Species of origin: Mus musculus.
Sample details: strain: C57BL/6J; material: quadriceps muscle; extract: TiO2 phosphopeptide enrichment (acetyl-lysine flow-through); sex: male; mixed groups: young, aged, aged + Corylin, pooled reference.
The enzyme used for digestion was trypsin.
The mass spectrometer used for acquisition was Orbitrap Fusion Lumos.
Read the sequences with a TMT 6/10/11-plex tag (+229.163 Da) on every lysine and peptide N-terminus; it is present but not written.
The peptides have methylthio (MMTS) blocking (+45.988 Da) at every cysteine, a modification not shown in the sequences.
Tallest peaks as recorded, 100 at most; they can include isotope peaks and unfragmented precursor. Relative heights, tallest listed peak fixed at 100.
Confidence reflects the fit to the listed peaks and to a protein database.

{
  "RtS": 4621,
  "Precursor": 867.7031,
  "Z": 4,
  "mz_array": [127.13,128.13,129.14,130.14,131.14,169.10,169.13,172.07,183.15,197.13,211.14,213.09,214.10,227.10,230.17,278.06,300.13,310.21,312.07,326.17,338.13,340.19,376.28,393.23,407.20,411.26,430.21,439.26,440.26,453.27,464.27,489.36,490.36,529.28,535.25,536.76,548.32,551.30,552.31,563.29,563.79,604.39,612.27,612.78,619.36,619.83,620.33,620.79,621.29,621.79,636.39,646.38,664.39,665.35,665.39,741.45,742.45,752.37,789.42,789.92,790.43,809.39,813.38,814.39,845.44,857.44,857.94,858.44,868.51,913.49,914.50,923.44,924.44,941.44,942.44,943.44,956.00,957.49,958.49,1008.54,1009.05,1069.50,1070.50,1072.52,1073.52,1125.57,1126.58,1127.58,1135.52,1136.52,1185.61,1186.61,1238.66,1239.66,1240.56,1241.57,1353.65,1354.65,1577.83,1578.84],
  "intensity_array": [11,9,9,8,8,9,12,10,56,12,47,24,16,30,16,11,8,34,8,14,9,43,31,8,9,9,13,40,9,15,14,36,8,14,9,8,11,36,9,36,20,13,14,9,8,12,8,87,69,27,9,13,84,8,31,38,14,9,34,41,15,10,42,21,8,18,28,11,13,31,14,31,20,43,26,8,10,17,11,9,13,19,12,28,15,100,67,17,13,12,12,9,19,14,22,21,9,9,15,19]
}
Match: YASICQQNGIVPIVEPEILPDGDHDLK, probability 99%
PTMs: only the fixed ones | Elemental formula: C148[13C]8H249N35[15N]2O47S2 | Explained intensity: 74% | Residues the ladder does not order: N8-G9, P12-E15, P16-I18, P20-D21, G22-D23
Ions assigned: 127.13 = reporter ion, 128.13 = reporter ion, 129.14 = reporter ion, 130.14 = reporter ion, 131.14 = reporter ion, 169.13 = internal VP-CO, 172.07 = internal NG, 183.15 = internal PI-CO, 197.13 = internal VP, 211.14 = internal PI, 213.09 = internal PD, 227.10 = internal EP, 230.17 = whole tag, 278.06 = internal CQ, 300.13 = internal QNG, 310.21 = internal IVP, 326.17 = internal VEP, 340.19 = internal PEI, 376.28 = y1, 393.23 = b1, 439.26 = internal PIVE, 440.26 = internal PIVE M+1, 453.27 = internal PEIL, 464.27 = b2, 489.36 = y2, 490.36 = y2 M+1, 551.30 = b3, 552.31 = b3 M+1, 563.29 = y8++, 563.79 = y8++ M+1, 604.39 = y3, 619.83 = y9++, 620.33 = y9++ M+1, 636.39 = a4, 646.38 = b4-H2O, 664.39 = b4, 665.35 = internal PIVEPE, 665.39 = b4 M+1, 741.45 = y4, 742.45 = y4 M+1, 789.42 = y12++, 789.92 = y12++ M+1, 790.43 = y12++ M+2, 813.38 = b5, 814.39 = b5 M+1, 913.49 = y6, 914.50 = y6 M+1, 923.44 = b6-H2O, 924.44 = b6-H2O M+1, 941.44 = b6, 942.44 = b6 M+1, 943.44 = b6 M+2, 1008.54 = y16++, 1009.05 = y16++ M+1, 1069.50 = b7, 1070.50 = b7 M+1, 1125.57 = y8, 1126.58 = y8 M+1, 1127.58 = y8 M+2, 1238.66 = y9, 1239.66 = y9 M+1, 1240.56 = b9, 1241.57 = b9 M+1, 1353.65 = b10, 1354.65 = b10 M+1, 1577.83 = y12, 1578.84 = y12 M+1